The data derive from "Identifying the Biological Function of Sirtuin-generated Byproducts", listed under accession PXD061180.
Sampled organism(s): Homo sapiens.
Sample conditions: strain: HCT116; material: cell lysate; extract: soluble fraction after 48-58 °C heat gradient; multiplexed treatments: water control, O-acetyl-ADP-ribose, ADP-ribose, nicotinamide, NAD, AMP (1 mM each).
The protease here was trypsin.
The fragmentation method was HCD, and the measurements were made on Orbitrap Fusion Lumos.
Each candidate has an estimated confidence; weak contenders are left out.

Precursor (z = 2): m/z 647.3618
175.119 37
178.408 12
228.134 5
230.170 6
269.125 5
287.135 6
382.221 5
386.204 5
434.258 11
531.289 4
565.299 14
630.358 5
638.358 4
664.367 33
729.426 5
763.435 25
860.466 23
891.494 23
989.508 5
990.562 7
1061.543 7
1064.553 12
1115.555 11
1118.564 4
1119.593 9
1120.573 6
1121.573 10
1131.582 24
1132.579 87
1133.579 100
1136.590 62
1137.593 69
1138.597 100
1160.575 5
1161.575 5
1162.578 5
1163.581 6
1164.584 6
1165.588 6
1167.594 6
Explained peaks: y1 (175.119), y4 (531.289), y5 (630.358), y6 (729.426), y7 (860.466), b1 (434.258), b2 (565.299), b3 (664.367), b4 (763.435), b5 (891.494), b6 (990.562), y2-NH3 (287.135), y3-NH3 (386.204), p-H2O++ (638.358)
Peptide call: [+304.2071]-EMVVQVER (0.99)
PTMs: a TMTpro tag on the N-terminus
Formula: C49[13C]7H97N13[15N]2O17S
Monoisotopic mass: 1292.7083 Da
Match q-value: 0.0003
From protein: A-kinase anchor protein 12 (AKAP12, Q02952)
Protein's organism: Homo sapiens
Neutral mass: 1292.709 Da